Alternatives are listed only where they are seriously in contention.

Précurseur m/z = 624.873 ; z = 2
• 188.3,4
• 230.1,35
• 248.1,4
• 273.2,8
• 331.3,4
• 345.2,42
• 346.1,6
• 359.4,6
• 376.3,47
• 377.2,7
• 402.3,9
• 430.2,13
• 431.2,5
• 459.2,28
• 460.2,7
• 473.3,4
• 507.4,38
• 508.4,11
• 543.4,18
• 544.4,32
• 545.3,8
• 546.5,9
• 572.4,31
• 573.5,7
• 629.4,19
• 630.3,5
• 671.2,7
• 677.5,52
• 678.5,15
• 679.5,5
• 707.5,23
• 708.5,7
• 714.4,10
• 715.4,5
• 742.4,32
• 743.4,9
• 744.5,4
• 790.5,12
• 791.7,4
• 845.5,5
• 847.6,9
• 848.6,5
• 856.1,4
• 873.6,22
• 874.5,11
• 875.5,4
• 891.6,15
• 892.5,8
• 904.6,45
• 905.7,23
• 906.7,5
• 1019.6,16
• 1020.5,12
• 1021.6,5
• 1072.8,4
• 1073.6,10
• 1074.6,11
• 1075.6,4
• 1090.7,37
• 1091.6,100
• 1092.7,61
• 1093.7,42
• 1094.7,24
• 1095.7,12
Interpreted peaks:
677.5 → y4
376.3 → y1
904.6 → y7
345.2 → b1
507.4 → y2
742.4 → b6
572.4 → b4
459.2 → b3
905.7 → y7 isotope
873.6 → b7
629.4 → b5
678.5 → y4 isotope
790.5 → y5
508.4 → y2 isotope
874.5 → b7 isotope
714.4 → a6
847.6 → y6
402.3 → b2
743.4 → b6 isotope
573.5 → b4 isotope
377.2 → y1 isotope
460.2 → b3 isotope
359.4 → y1-17
848.6 → y6 isotope
630.3 → b5 isotope
845.5 → a7
Hits:
#1 [TMT6plex]-DGGLGLMK[TMT6plex] (near certain)
Formula: C49[13C]8H99N11[15N]2O15S; Intensity explained: 46%; Protein match: Thioredoxin domain-containing protein (PECAL_3P27390, A0A8J2SHJ8); Residues: 429-436; Protein's organism: Pelagomonas calceolata; Neutral mass: 1247.731 Da; Order not fixed by the main ion series: none

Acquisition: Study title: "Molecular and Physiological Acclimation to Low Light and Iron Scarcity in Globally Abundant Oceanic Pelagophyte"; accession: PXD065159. Species of origin: Pelagomonas calceolata. Conditions of this sample: strain: CCMP1756; material: cells; medium: Aquil synthetic seawater; mixed conditions: iron replete, deplete and resupply at high and low light, day and night, plus pooled reference; fraction: 3. Proteins were subjected to digestion with trypsin. Instrument used: LTQ Orbitrap Velos. Fragmentation used: CID. Fragments were measured at unit resolution, so match them within 0.5 m/z.